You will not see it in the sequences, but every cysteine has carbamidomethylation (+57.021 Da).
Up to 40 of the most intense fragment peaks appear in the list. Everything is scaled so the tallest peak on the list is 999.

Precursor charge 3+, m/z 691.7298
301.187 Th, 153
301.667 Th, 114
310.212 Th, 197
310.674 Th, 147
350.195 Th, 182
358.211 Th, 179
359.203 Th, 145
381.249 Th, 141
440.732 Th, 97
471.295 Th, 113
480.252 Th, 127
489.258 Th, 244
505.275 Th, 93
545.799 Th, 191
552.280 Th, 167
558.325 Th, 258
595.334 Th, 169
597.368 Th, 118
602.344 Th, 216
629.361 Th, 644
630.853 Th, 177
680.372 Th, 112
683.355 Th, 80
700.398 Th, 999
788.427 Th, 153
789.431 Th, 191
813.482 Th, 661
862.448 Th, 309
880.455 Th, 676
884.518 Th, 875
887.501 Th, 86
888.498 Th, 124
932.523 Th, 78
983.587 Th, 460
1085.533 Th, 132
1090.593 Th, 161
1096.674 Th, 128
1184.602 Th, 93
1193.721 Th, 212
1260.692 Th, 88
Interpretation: EAKPPPPYPLVAIAASLGGPK, 99%
Molecular formula: C98H157N23O26 | Calculated monoisotopic mass: 2072.1670 Da | Precursor error: +0.3 ppm | Explained intensity: 87% | Bonds covered: 13 of 20 | Protein match: Protein-glutamate methylesterase FrzG (frzG, P31758) | Neutral mass: 2072.168 Da | Residues the ladder does not order: E1-P6, G19-K21
Labelled peaks: y3 301.187; y4 358.211; y5 471.295; y6 558.325; y7 629.361; y8 700.398; y9 813.482; y10 884.518; y11 983.587; y12 1096.674; y13 1193.721; y13++ 597.368; b6++ 310.674; b7++ 359.203; b8 880.455; b8++ 440.732; b9++ 489.258; b10 1090.593; b10++ 545.799; b11++ 595.334; b12 1260.692; b12++ 630.853; b5-H2O 505.275; b6-H2O++ 301.667; b7-H2O++ 350.195; b8-H2O 862.448; b9-H2O++ 480.252; int PLV 310.212; int PLVA 381.249; int PPPPY 552.280

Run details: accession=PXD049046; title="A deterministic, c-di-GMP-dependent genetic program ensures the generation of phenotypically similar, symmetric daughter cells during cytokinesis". Sampled organism(s): Myxococcus xanthus. The sample: material: cells; treatment: biotin 100 µM and cephalexin 35 µg/ml; time: 4 h; medium: 1% CTT liquid medium; extract: streptavidin enrichment of biotinylated proteins, on-bead tryptic digest. The digestion used trypsin. The instrument in this experiment was Orbitrap Exploris 480; ions were fragmented by HCD.